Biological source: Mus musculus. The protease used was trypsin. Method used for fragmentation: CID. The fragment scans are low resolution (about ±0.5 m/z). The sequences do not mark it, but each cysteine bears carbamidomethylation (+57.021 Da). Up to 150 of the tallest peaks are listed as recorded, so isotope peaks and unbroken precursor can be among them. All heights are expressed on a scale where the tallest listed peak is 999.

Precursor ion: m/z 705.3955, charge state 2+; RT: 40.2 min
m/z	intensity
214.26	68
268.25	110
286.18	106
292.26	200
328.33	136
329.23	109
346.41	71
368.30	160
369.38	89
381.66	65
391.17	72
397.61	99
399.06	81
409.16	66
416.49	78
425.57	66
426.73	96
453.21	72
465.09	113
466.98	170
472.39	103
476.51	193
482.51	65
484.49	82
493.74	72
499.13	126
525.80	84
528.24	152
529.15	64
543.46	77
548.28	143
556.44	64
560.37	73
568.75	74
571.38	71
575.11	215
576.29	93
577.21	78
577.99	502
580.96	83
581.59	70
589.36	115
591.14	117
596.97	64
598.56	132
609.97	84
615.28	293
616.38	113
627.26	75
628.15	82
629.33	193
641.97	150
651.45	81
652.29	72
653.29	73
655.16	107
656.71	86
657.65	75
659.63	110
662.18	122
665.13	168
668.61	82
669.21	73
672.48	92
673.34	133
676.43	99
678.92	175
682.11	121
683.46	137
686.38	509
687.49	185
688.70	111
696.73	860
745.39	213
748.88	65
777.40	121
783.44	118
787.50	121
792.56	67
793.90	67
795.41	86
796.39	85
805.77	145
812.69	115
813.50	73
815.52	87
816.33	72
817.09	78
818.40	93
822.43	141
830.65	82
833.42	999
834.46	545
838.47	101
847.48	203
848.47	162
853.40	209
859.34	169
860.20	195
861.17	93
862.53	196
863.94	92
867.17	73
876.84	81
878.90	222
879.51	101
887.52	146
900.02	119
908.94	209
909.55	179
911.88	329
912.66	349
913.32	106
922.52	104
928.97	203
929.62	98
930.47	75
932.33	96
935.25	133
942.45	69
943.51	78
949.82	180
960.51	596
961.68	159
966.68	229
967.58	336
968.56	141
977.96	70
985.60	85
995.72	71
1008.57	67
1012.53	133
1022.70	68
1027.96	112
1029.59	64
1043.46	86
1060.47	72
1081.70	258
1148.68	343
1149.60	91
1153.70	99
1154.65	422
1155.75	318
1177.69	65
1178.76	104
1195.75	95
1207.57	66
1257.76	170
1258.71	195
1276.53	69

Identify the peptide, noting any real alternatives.
TLNNK(+6)FASFIDK(+6), 0.99

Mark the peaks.
y2 (268.25), y4 (528.24), y4 isotope (529.15), b5-NH3 (560.37), y5 (615.28), y5 isotope (616.38), y6 (686.38), y6 isotope (687.49), parent-H2O++ (696.73), b7-H2O (777.40), b7 (795.41), y7 (833.42), y7 isotope (834.46), y8 (967.58), y8 isotope (968.56), b9-NH3 (1012.53), b9 (1029.59), y9 (1081.70), y10-H2O (1177.69), y10 (1195.75)

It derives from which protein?
Keratin, type II cytoskeletal 75 (Krt75, Q8BGZ7), residues 156 to 167; the same sequence is also encoded elsewhere (other genes: 16).

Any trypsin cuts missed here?
None.